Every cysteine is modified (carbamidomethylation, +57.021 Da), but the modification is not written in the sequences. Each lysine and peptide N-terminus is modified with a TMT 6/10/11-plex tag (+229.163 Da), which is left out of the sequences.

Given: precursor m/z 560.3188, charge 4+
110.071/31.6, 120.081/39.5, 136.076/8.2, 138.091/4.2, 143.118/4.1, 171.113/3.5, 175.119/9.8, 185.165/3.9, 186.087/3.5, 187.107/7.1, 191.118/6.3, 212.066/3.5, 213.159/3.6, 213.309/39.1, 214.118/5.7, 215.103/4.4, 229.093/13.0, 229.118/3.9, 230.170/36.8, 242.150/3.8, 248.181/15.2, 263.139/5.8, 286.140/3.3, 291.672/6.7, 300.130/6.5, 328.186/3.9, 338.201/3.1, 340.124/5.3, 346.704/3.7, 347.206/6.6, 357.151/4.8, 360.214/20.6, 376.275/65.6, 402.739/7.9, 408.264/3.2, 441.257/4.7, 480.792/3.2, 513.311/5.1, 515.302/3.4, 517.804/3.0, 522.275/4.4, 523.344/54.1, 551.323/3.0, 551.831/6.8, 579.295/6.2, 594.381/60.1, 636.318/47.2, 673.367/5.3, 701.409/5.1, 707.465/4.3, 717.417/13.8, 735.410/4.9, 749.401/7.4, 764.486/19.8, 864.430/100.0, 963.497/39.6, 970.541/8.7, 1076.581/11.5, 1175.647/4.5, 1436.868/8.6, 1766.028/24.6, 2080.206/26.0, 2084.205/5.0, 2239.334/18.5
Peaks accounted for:
376.275,y1
523.344,y2
594.381,y3
707.465,y4
764.486,y5
522.275,b2
579.295,b3
636.318,b4
749.401,b5
864.430,b6
963.497,b7
1076.581,b8
1175.647,b9
143.118,int GL-CO
171.113,int GL
185.165,int VL-CO
186.087,int NA
187.107,int DV-CO
213.159,int VL
214.118,int VN
215.103,int DV
229.093,int NN
229.118,int LD
242.150,int AGI
286.140,int GLD
300.130,int NNA
328.186,int LDV
357.151,int NNAG
120.081,imm. F
136.076,imm. Y
230.170,whole tag
Shortlist:
- EYGGLDVLVNNAGIAFK - confident, 99%
PTMs: only the fixed ones | Molecular formula: C97[13C]8H166N22[15N]2O29 | Share of listed intensity explained: 64% | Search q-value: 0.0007 | Source protein: Carbonyl reductase [NADPH] 1 (CBR1, P16152) | Residues: 80-96 | Taxon: Homo sapiens | Stretches of unproven order: E1-Y2, N10-A12

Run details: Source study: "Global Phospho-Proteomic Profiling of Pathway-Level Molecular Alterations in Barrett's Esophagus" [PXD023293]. Biological source: Homo sapiens. Conditions of this sample: material: esophageal biopsy; multiplexed: Barrett's esophagus, paired adjacent normal and non-Barrett's control biopsies. Enzyme used for proteolysis: trypsin. The mass spectrometer was Q Exactive HF-X. These are deconvoluted peaks, so an ion of higher charge, the precursor included, can appear at its 1+ m/z.